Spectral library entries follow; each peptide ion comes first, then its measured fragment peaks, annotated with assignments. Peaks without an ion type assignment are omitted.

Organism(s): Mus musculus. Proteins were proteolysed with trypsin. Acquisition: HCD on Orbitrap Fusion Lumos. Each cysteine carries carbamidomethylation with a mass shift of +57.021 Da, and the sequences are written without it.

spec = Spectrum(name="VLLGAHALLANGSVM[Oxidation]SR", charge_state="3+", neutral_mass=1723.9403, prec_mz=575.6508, msms=[
    (1134.583,20,"y11"),
    (1070.589,13,"y11-CH4SO"),
    (1063.549,19,"y10"),
    (1046.526,14,"y10-NH3"),
    (999.551,17,"y10-CH4SO"),
    (959.597,25,"b10"),
    (950.466,20,"y9"),
    (888.560,33,"b9"),
    (886.469,19,"y9-CH4SO"),
    (837.383,46,"y8"),
    (820.357,18,"y8-NH3"),
    (775.476,38,"b8"),
    (773.384,28,"y8-CH4SO"),
    (766.346,47,"y7"),
    (756.894,18,"y15(2+)"),
    (748.886,24,"y15-NH3(2+) isotope"),
    (748.386,14,"y15-NH3(2+)"),
    (724.896,16,"y15-CH4SO(2+)"),
    (702.348,36,"y7-CH4SO"),
    (662.393,37,"b7"),
    (652.304,52,"y6"),
    (595.282,22,"y5"),
    (588.307,27,"y6-CH4SO"),
    (531.285,15,"y5-CH4SO"),
    (508.251,23,"y4"),
    (409.184,27,"y3"),
    (379.207,14,"int(LGAH)"),
    (337.160,19,"int(GAHA)"),
    (213.158,48,"b2"),
    (209.102,14,"int(AH)"),
    (185.163,100,"a2")
])
Probability: 99%

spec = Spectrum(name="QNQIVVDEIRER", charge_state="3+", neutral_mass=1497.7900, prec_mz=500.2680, msms=[
    (916.479,5,"y7"),
    (899.452,10,"y7-NH3"),
    (817.411,5,"y6"),
    (800.384,15,"y6-NH3"),
    (685.869,13,"y11(2+)"),
    (685.359,4,"y5-NH3"),
    (628.848,21,"y10(2+)"),
    (620.336,26,"y10-NH3(2+)"),
    (619.842,5,"y10-H2O(2+)"),
    (564.819,47,"y9(2+)"),
    (556.316,5,"y4-NH3"),
    (508.278,100,"y8(2+)"),
    (494.265,52,"precursor-H2O(3+)"),
    (466.238,5,"b4-H2O"),
    (458.744,51,"y7(2+)"),
    (409.210,10,"y6(2+)"),
    (354.139,23,"b3-NH3"),
    (353.155,6,"b3-H2O"),
    (351.697,39,"y5(2+)"),
    (287.176,23,"y4(2+)"),
    (243.108,10,"b2"),
    (226.081,19,"b2-NH3"),
    (225.097,7,"b2-H2O"),
    (175.118,9,"y1")
])
Probability: 99%

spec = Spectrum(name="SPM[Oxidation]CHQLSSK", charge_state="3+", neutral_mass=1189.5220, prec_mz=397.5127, msms=[
    (670.235,15,"int(PM[Oxidation]CHQ)"),
    (562.314,15,"y5"),
    (552.248,15,"y9(2+)"),
    (545.295,19,"y5-NH3"),
    (434.259,29,"y4"),
    (430.206,14,"y7(2+)"),
    (350.190,18,"y6(2+)"),
    (321.175,45,"y3"),
    (298.095,15,"int(CH)"),
    (245.094,19,"int(PM[Oxidation])"),
    (234.143,100,"y2"),
    (216.133,15,"y2-H2O"),
    (185.091,14,"b2"),
    (157.096,25,"a2"),
    (147.112,67,"y1"),
    (130.085,52,"y1-NH3"),
    (129.101,90,"y1-H2O"),
    (110.070,39,"H immonium")
])
Probability: 99%

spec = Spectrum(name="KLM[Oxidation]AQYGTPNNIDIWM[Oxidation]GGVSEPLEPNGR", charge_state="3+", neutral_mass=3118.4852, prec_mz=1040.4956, msms=[
    (1772.819,5,"y16"),
    (1708.819,5,"y16-CH4SO"),
    (1575.777,19,"b14"),
    (1558.757,5,"b14-NH3"),
    (1544.709,16,"y14"),
    (1511.777,6,"b14-CH4SO"),
    (1480.711,13,"y14-CH4SO"),
    (1462.694,14,"b13"),
    (1358.629,19,"y13"),
    (1347.664,9,"b12"),
    (1294.631,14,"y13-CH4SO"),
    (1234.582,9,"b11"),
    (1211.594,61,"y12"),
    (1154.573,17,"y11"),
    (1097.549,11,"y10"),
    (998.484,68,"y9"),
    (911.451,17,"y8"),
    (909.444,39,"b8"),
    (891.435,10,"b8-H2O"),
    (845.446,9,"b8-CH4SO"),
    (808.395,6,"b7"),
    (782.410,90,"y7"),
    (765.385,5,"y7-NH3"),
    (751.375,9,"b6"),
    (674.336,5,"b12(2+)"),
    (667.338,5,"int(PNNIDI)"),
    (588.314,7,"b5"),
    (572.276,12,"y5"),
    (554.254,20,"int(PNNID)"),
    (443.233,100,"y4"),
    (426.206,8,"y4-NH3"),
    (391.709,5,"y7(2+)"),
    (340.184,6,"int(EPL)"),
    (334.120,5,"int(WM[Oxidation])"),
    (326.143,9,"int(PNN)"),
    (212.101,5,"int(PN)"),
    (159.090,8,"W immonium")
])
Probability: 99%